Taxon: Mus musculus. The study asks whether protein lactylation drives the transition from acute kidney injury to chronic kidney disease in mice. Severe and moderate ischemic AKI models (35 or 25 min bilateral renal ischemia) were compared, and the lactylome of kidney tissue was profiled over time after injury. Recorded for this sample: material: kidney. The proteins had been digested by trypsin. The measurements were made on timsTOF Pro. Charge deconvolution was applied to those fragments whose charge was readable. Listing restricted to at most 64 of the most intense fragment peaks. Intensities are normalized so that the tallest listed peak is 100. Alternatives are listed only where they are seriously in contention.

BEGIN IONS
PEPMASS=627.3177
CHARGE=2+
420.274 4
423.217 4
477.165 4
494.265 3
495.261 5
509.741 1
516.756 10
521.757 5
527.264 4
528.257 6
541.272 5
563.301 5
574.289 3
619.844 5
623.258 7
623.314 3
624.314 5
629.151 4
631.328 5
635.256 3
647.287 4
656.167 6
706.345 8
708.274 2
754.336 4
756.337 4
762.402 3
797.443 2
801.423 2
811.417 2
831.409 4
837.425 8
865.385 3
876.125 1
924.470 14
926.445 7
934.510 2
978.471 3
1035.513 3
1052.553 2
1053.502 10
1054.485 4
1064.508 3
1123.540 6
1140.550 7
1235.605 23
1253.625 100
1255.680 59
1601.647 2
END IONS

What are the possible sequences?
{"LSESK[+86.0368]EAFEK": "good, 90%"}

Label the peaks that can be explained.
423.22 = y3; 494.27 = y4; 623.31 = y5; 837.43 = y6; 924.47 = y7; 1053.50 = y8; 527.26 = y8 2+; 1140.55 = y9; 631.33 = b5; 831.41 = b7; 978.47 = b8; 1035.51 = y8-H2O; 1253.63 = precursor

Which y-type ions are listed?
y3, y4, y5, y6, y7, y8 and y9.

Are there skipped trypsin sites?
Missed sites: 0.

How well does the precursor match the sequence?
The computed m/z is 627.3166; the error is therefore +1.7 ppm.

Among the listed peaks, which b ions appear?
b5, b7 and b8.